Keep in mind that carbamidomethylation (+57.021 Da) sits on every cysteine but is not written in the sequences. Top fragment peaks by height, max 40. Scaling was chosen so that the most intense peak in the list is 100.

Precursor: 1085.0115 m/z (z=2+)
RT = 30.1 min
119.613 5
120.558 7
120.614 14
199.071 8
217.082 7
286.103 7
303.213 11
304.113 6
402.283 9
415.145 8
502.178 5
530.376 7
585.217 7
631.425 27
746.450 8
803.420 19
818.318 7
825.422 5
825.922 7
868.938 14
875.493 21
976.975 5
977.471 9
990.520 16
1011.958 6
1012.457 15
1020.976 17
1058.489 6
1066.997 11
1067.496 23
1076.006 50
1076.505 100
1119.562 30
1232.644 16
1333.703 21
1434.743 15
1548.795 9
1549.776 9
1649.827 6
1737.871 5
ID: ESSESTNTTIEDEDTKVRK
Certainty: high, 99%
PTMs: none
Calculated monoisotopic mass: 2168.0081 Da
Matched intensity: 76%
Bond coverage: 17 of 18
Measured neutral mass: 2168.008 Da
Residues whose order the peaks leave open: E1-S2
Ion assignments: 303.213 y2 +RK, 402.283 y3 +V, 530.376 y4 +K, 631.425 y5 +T, 746.450 y6 +D, 875.493 y7 +E, 990.520 y8 +D, 1119.562 y9 +E, 1232.644 y10 +I, 1333.703 y11 +T, 1434.743 y12 +T, 1548.795 y13 +N, 1649.827 y14 +T, 825.422 y14++, 868.938 y15++ +S, 976.975 y17++ +SE, 217.082 b2 +ES, 304.113 b3 +S, 1011.958 b18++, 199.071 b2-H2O, 286.103 b3-H2O, 415.145 b4-H2O, 502.178 b5-H2O, 818.318 b8-H2O, 1076.006 prec-H2O++, 1076.505 prec-NH3++, 825.922 y14++ 13C, 977.471 y17++ 13C

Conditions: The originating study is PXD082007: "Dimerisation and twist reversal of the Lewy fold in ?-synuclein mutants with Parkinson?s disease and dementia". Sample: Homo sapiens. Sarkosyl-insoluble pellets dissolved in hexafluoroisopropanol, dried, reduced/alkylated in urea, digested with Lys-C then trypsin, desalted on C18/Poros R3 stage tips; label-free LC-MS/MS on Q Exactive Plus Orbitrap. The sample: material: brain; extract: sarkosyl-insoluble fraction; method: label-free LC-MS/MS, Q Exactive Plus. enzyme=trypsin. Ions fragmented via HCD.